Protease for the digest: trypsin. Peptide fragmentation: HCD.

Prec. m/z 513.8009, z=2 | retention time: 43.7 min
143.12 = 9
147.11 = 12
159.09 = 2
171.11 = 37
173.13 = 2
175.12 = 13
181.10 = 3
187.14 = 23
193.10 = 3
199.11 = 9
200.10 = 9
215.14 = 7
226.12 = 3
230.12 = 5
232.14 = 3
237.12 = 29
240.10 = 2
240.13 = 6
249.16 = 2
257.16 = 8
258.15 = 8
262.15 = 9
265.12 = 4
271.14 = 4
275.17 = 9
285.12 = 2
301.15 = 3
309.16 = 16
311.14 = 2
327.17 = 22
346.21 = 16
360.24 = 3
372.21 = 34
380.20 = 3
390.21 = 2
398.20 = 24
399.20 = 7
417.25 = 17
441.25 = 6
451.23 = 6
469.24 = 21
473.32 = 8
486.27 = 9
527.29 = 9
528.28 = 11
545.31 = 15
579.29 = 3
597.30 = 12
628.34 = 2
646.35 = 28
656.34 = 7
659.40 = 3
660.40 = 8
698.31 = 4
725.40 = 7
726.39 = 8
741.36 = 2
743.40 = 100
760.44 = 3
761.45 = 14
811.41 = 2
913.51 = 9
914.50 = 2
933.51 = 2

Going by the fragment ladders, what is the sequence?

Neutral precursor mass: 1025.587 Da, from m/z 513.8009 at charge 2+.

y series, C-terminal residue first, counted from water plus a proton (19.018):
y1 147.11: +128.09 = K
y2 275.17: +128.06 = Q
y3 346.21: +71.04 = A
y4 417.25: +71.04 = A
y5 545.31: +128.06 = Q
y6 646.35: +101.04 = T
y7 743.40: +97.05 = P
y9 913.51: +170.11 = a mass that would fit A + V, or G + L/I
From the last y ion to the whole peptide (MH+): 113.08 = L/I

What the steps support is L(170.11 Da)PTQAAQK; they leave the rest open. Each L may be isoleucine.

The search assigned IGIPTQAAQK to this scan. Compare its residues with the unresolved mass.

170.11 = GI (calculated 170.106)
Its calculated mass is 1025.587 Da, and the precursor gives 1025.587.

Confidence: 0.99
Fragment ions: {"y1 +K": 147.11, "y2 +Q": 275.17, "y3 +A": 346.21, "y4 +A": 417.25, "y5 +Q": 545.31, "y6 +T": 646.35, "y7 +P": 743.40, "y7^2": 372.21, "y9 +GI": 913.51, "b2 +IG": 171.11, "y2-H2O": 257.16, "y2-NH3": 258.15, "y5-NH3": 528.28, "y6-H2O": 628.34, "y7-H2O": 725.40, "a2": 143.12, "internal PT-H2O": 181.10, "internal PT": 199.11, "internal QA": 200.10, "internal TQ": 230.12, "internal QAA": 271.14, "internal TQA": 301.15, "internal PTQ-H2O": 309.16, "internal PTQ": 327.17, "internal PTQA": 398.20, "internal QAAQ": 399.20, "internal PTQAA": 469.24, "internal PTQAAQ": 597.30}
Likely also present: TYTWLKGR/2 at m/z 512.78, with y1 175.12, y2 232.14, b2 265.12, y3 360.24, y4 473.32, y5 659.40, y6 760.44